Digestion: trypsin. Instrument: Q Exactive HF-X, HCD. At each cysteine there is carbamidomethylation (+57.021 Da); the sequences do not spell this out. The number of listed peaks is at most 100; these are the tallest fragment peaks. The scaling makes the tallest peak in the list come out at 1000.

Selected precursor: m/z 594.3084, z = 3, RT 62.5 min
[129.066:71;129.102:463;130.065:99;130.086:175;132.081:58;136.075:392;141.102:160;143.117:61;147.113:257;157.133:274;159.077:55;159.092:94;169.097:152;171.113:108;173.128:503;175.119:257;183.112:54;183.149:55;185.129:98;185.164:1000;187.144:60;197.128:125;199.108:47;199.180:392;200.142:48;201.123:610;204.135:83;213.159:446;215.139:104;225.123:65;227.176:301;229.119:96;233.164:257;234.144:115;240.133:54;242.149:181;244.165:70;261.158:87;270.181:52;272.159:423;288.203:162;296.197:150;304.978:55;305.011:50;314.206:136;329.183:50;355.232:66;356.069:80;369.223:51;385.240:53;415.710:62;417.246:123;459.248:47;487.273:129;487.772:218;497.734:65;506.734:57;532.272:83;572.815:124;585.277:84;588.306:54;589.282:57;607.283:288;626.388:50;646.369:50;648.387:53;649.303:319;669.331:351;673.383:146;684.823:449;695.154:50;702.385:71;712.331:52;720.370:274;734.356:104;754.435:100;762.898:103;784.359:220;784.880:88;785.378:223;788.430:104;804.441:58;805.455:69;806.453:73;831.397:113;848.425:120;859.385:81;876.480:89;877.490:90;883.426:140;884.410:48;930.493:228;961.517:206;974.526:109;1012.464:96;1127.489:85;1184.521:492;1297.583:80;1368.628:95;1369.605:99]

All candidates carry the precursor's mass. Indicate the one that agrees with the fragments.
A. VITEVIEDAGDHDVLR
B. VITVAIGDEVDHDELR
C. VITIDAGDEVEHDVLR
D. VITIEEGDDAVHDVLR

Choice B (VITVAIGDEVDHDELR). Counting the matched b and y ions gives 6 for A, 18 for B, 6 for C and 6 for D.

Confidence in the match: 99%
Marked peaks: 175.119 (y1), 288.203 (y2), 417.246 (y3), 532.272 (y4), 669.331 (y5), 784.359 (y6), 883.426 (y7), 1012.464 (y8), 506.734 (y8++), 1127.489 (y9), 1184.521 (y10), 649.303 (y11++), 1368.628 (y12), 684.823 (y12++), 734.356 (y13++), 784.880 (y14++), 213.159 (b2), 314.206 (b3), 497.734 (y8-H2O++), 296.197 (b3-H2O), 185.164 (a2), 588.306 (precursor-H2O+++), 242.149 (internal AIG), 272.159 (internal TVA)
Apparently also in the isolation window: IIIQIGGTNMK (2+), giving 147.113 (y1), 227.176 (b2), 607.283 (y6), 720.370 (y7), 848.425 (y8), 961.517 (y9)